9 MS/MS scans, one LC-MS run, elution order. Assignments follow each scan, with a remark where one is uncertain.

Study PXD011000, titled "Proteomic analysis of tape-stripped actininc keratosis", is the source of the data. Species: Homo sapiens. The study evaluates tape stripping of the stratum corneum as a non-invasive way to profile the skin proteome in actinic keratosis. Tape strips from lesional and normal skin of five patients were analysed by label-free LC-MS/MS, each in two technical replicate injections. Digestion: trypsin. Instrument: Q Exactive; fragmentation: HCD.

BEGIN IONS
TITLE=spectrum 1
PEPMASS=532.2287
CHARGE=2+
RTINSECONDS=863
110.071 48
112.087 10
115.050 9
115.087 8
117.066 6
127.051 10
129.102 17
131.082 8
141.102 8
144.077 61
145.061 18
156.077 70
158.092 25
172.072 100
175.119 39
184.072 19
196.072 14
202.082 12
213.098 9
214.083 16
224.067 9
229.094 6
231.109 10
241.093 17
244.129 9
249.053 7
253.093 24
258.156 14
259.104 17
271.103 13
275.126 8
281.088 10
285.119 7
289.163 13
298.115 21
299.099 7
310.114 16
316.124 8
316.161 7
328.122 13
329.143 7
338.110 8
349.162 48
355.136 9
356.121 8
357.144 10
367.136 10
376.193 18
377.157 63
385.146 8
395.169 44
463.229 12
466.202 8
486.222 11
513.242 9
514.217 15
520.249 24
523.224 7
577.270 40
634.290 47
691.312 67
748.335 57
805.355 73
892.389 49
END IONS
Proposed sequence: (cam)-GGSGGGGGGSSGGR (confidence 85%)
Elemental formula: C37H62N18O19
Taxon: Homo sapiens
Order not fixed by the main ion series: none
Ion assignments:
| m/z | ion |
|---|---|
| 112.087 | imm R-NH3 |
| 115.050 | b1 |
| 117.066 | int(GS-CO) |
| 127.051 | int(GS-H2O) |
| 144.077 | a2 |
| 145.061 | int(GS) |
| 158.092 | y1-NH3 |
| 172.072 | b2 |
| 175.119 | y1 |
| 184.072 | int(GSG-H2O) |
| 202.082 | int(GSG) |
| 229.094 | int(GGGG) |
| 231.109 | a3 |
| 241.093 | b3-H2O |
| 259.104 | b3 |
| 289.163 | y3 |
| 298.115 | b4-H2O |
| 316.124 | b4 |
| 355.136 | b5-H2O |
| 376.193 | y4 |
| 463.229 | y5 |
| 466.202 | y13-H2O^2 |
| 520.249 | y6 |
| 523.224 | prec-H2O^2 |
| 577.270 | y7 |
| 634.290 | y8 |
| 691.312 | y9 |
| 748.335 | y10 |
| 805.355 | y11 |
| 892.389 | y12 |

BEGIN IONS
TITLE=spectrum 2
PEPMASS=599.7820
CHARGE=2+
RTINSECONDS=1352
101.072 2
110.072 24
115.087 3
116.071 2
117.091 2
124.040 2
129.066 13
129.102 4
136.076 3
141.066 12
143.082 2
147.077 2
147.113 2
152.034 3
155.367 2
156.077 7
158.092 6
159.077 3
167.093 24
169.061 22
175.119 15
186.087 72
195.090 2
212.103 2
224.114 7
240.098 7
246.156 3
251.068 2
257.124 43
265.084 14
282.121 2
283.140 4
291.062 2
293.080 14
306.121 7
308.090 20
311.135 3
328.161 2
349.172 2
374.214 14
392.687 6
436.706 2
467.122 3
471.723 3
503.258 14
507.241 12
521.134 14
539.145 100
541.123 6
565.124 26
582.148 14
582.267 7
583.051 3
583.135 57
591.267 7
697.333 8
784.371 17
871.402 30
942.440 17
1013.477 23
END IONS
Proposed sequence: GQAASSH(cam)EQAR (confidence 75%)
Ion assignments:
| m/z | ion |
|---|---|
| 101.072 | imm Q |
| 110.072 | imm H |
| 115.087 | int(AA-CO) |
| 141.066 | int(AS-H2O) |
| 143.082 | int(AA) |
| 158.092 | a2 |
| 159.077 | int(AS) |
| 169.061 | b2-NH3 |
| 175.119 | y1 |
| 186.087 | b2 |
| 240.098 | b3-NH3 |
| 246.156 | y2 |
| 257.124 | b3 |
| 282.121 | int(SH(cam)) |
| 311.135 | b4-NH3 |
| 328.161 | b4 |
| 349.172 | y5^2 |
| 374.214 | y3 |
| 392.687 | y6^2 |
| 471.723 | y8^2 |
| 503.258 | y4 |
| 507.241 | y9^2 |
| 591.267 | prec-NH3^2 |
| 697.333 | y5 |
| 784.371 | y6 |
| 871.402 | y7 |
| 942.440 | y8 |
| 1013.477 | y9 |

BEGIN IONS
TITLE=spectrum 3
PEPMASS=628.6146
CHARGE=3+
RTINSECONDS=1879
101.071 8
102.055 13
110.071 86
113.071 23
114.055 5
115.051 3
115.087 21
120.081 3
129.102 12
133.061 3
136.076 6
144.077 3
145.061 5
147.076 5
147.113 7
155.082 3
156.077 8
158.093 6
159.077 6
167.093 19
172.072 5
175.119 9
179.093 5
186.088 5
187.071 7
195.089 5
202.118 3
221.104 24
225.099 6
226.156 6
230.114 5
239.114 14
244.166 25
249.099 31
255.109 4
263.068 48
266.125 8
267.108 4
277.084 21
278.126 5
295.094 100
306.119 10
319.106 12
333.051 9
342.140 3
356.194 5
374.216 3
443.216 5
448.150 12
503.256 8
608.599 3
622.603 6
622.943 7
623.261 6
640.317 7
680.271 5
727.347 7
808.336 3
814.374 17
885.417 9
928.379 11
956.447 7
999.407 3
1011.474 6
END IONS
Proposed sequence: HTQN(deam)SSSGQAASSHEQAR (confidence 40%); HTQNSSSGQ(deam)AASSHEQAR (confidence 30%); HTQ(deam)NSSSGQAASSHEQAR (confidence 25%)
Taxon: Homo sapiens
Ion assignments for the first candidate:
| m/z | ion |
|---|---|
| 101.071 | imm Q |
| 102.055 | imm E |
| 110.071 | imm H |
| 158.093 | y1-NH3 |
| 175.119 | y1 |
| 221.104 | b2-H2O |
| 230.114 | int(AAS) |
| 239.114 | b2 |
| 374.216 | y3 |
| 443.216 | y8^2 |
| 503.256 | y4 |
| 622.603 | prec-H2O^3 |
| 622.943 | prec-NH3^3 |
| 640.317 | y5 |
| 727.347 | y6 |
| 814.374 | y7 |
| 885.417 | y8 |
| 928.379 | b9 |
| 956.447 | y9 |
| 999.407 | b10 |

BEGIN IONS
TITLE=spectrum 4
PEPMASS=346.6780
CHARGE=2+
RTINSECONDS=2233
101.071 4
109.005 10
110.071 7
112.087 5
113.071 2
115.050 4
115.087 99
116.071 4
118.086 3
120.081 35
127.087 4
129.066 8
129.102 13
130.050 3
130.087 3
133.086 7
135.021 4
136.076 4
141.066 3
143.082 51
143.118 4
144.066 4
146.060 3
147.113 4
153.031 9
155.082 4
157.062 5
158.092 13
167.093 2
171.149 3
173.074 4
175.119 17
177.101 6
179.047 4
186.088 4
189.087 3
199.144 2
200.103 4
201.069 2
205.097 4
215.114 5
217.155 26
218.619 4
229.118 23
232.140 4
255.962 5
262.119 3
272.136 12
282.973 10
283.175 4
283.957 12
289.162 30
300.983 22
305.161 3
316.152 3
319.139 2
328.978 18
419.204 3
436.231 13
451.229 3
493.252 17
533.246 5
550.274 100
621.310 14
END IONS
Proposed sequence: AAGGFGGR (confidence 99%)
Elemental formula: C29H45N11O9
Taxon: Homo sapiens
Order not fixed by the main ion series: none
Ion assignments:
| m/z | ion |
|---|---|
| 101.071 | int(AG-CO) |
| 112.087 | imm R-NH3 |
| 115.050 | int(GG) |
| 115.087 | a2 |
| 120.081 | imm F |
| 129.066 | int(AG) |
| 143.082 | b2 |
| 158.092 | y1-NH3 |
| 175.119 | y1 |
| 177.101 | int(GF-CO) |
| 186.088 | int(AGG) |
| 200.103 | b3 |
| 205.097 | int(GF) |
| 215.114 | y2-NH3 |
| 218.619 | y4^2 |
| 232.140 | y2 |
| 262.119 | int(GGF) |
| 272.136 | y3-NH3 |
| 289.162 | y3 |
| 319.139 | int(GGFG) |
| 419.204 | y4-NH3 |
| 436.231 | y4 |
| 493.252 | y5 |
| 533.246 | y6-NH3 |
| 550.274 | y6 |
| 621.310 | y7 |

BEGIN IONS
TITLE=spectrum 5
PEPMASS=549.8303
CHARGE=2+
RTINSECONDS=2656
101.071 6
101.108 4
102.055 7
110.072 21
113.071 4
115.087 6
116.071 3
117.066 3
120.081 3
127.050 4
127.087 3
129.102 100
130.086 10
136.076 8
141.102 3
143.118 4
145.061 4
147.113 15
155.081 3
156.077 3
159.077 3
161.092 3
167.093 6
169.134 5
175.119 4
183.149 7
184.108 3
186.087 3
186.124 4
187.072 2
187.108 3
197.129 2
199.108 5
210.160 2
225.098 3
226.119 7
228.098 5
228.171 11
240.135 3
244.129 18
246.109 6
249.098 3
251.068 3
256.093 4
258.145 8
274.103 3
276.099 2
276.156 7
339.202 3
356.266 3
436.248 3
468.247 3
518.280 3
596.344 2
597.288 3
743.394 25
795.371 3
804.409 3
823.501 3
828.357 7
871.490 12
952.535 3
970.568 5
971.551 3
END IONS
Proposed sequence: KVKPQLEEK (confidence 99%)
Elemental formula: C49H87N13O15
Taxon: Homo sapiens
Order not fixed by the main ion series: K1-V2, P4-Q5, L6-E7
Ion assignments:
| m/z | ion |
|---|---|
| 101.071 | imm Q |
| 101.108 | a1 |
| 102.055 | imm E |
| 129.102 | y1-H2O |
| 130.086 | y1-NH3 |
| 147.113 | y1 |
| 210.160 | b2-H2O |
| 228.171 | b2 |
| 258.145 | y2-H2O |
| 276.156 | y2 |
| 339.202 | int(PQL) |
| 356.266 | b3 |
| 436.248 | y7^2 |
| 468.247 | int(PQLE) |
| 518.280 | y4 |
| 597.288 | int(PQLEE) |
| 743.394 | y6 |
| 823.501 | b7 |
| 871.490 | y7 |

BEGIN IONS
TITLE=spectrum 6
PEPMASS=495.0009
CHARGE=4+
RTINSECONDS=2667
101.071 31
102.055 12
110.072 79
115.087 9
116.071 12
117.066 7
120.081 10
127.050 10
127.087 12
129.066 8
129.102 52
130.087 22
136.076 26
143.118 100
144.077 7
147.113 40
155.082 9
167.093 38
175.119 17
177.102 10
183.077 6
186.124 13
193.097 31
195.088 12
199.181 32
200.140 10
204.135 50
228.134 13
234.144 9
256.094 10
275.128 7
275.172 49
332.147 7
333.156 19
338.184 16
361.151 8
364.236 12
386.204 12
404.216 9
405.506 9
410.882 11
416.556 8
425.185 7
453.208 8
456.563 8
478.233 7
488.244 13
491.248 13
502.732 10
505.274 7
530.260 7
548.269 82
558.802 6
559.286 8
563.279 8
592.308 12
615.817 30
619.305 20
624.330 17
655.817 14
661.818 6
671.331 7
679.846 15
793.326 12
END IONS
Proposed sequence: LIHHGVH(cam)HGANQAGSEAGK (confidence 15%); LIHHGVHH(cam)GANQAGSEAGK (confidence 15%); LIHH(cam)GVHHGANQAGSEAGK (confidence 15%); (cam)-LIHHGVHHGANQAGSEAGK (confidence 15%)
Ion assignments for the first candidate:
| m/z | ion |
|---|---|
| 101.071 | imm Q |
| 102.055 | imm E |
| 110.072 | imm H |
| 129.066 | int(GA) |
| 129.102 | y1-H2O |
| 130.087 | y1-NH3 |
| 147.113 | y1 |
| 167.093 | int(HG-CO) |
| 186.124 | y2-H2O |
| 195.088 | int(HG) |
| 199.181 | a2 |
| 204.135 | y2 |
| 275.128 | int(HH) |
| 275.172 | y3 |
| 332.147 | int(H(cam)H) |
| 364.236 | b3 |
| 386.204 | y4-H2O |
| 404.216 | y4 |
| 410.882 | b11^3 |
| 491.248 | y5 |
| 530.260 | y6-H2O |
| 548.269 | y6 |
| 615.817 | b11^2 |
| 619.305 | y7 |
| 671.331 | b12-NH3^2 |
| 679.846 | b12^2 |

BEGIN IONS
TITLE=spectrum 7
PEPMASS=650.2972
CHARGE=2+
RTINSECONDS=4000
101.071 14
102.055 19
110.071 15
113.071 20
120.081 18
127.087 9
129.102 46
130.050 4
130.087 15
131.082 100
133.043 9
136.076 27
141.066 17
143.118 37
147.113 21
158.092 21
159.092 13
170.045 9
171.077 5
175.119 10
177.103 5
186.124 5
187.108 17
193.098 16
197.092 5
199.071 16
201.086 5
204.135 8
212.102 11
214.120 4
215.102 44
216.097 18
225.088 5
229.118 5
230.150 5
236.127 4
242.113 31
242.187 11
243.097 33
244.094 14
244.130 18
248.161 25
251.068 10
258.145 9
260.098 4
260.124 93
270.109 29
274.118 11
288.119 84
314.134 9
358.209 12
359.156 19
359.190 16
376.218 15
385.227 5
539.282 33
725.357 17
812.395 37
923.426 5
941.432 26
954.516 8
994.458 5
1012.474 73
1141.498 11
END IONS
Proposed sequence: (cam)-TEAESWYQTK (confidence 60%); TE(cam)AESWYQTK (confidence 5%)
Ion assignments for the first candidate:
| m/z | ion |
|---|---|
| 101.071 | imm Q |
| 102.055 | imm E |
| 129.102 | y1-H2O |
| 130.087 | y1-NH3 |
| 131.082 | a1 |
| 136.076 | imm Y |
| 147.113 | y1 |
| 159.092 | imm W |
| 201.086 | int(EA) |
| 230.150 | y2-H2O |
| 248.161 | y2 |
| 260.124 | a2 |
| 270.109 | b2-H2O |
| 274.118 | int(SW) |
| 288.119 | b2 |
| 358.209 | y3-H2O |
| 359.156 | b3 |
| 359.190 | y3-NH3 |
| 376.218 | y3 |
| 539.282 | y4 |
| 725.357 | y5 |
| 812.395 | y6 |
| 923.426 | y7-H2O |
| 941.432 | y7 |
| 994.458 | y8-H2O |
| 1012.474 | y8 |

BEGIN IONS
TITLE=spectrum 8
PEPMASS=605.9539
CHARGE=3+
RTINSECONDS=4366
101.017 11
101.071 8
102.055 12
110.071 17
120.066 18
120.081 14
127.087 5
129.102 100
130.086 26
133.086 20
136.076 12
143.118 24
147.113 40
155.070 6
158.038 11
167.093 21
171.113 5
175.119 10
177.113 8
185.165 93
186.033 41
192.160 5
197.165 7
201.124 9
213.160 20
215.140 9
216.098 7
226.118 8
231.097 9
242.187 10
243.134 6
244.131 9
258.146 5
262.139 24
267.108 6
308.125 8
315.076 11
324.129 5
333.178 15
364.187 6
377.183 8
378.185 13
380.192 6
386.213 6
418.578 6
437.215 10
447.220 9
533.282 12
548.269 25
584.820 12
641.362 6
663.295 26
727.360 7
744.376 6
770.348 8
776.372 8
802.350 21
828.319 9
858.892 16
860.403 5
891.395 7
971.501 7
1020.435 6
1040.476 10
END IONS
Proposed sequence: VIEH(cam)IM(ox)EDLDTNADK (confidence 55%); VIE(cam)HIM(ox)EDLDTNADK (confidence 15%); VIEHIM(ox)E(cam)DLDTNADK (confidence 5%)
Ion assignments for the first candidate:
| m/z | ion |
|---|---|
| 102.055 | imm E |
| 110.071 | imm H |
| 129.102 | y1-H2O |
| 130.086 | y1-NH3 |
| 147.113 | y1 |
| 167.093 | y3^2 |
| 185.165 | a2 |
| 213.160 | b2 |
| 215.140 | int(IE-CO) |
| 216.098 | int(TN) |
| 243.134 | int(IE) |
| 244.131 | y2-H2O |
| 262.139 | y2 |
| 324.129 | int(EH(cam)) |
| 333.178 | y3 |
| 437.215 | int(IEH(cam)) |
| 447.220 | y4 |
| 548.269 | y5 |
| 663.295 | y6 |
| 770.348 | y13-CH4SO^2 |
| 776.372 | y7 |
| 802.350 | y13^2 |
| 858.892 | y14^2 |
| 891.395 | y8 |
| 1040.476 | b8 |

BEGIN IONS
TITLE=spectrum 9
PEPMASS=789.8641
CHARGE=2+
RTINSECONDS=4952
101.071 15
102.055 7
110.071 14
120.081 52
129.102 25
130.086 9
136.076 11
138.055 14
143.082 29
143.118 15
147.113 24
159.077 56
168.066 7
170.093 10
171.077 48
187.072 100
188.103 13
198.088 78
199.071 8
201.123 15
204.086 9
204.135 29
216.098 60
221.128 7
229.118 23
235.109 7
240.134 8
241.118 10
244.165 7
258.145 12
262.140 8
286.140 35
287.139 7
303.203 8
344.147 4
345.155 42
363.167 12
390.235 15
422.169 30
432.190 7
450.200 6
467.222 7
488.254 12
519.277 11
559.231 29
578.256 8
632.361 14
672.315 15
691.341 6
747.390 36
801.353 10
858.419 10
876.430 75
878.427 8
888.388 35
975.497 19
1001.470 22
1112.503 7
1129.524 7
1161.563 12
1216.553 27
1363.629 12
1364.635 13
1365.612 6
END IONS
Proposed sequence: (cam)-GTFSQLSELHC(cam)DK (confidence 65%)
Ion assignments:
| m/z | ion |
|---|---|
| 101.071 | imm Q |
| 102.055 | imm E |
| 110.071 | imm H |
| 120.081 | imm F |
| 129.102 | y1-H2O |
| 130.086 | y1-NH3 |
| 147.113 | y1 |
| 188.103 | a2 |
| 198.088 | b2-H2O |
| 201.123 | int(LS) |
| 216.098 | b2 |
| 235.109 | int(FS) |
| 262.140 | y2 |
| 345.155 | b3-H2O |
| 363.167 | b3 |
| 422.169 | y3 |
| 432.190 | b4-H2O |
| 450.200 | b4 |
| 467.222 | int(SELH) |
| 559.231 | y4 |
| 578.256 | b5 |
| 672.315 | y5 |
| 691.341 | b6 |
| 801.353 | y6 |
| 888.388 | y7 |
| 1001.470 | y8 |
| 1112.503 | y9-NH3 |
| 1129.524 | y9 |
| 1216.553 | y10 |
| 1363.629 | y11 |
| 1364.635 | y11+i |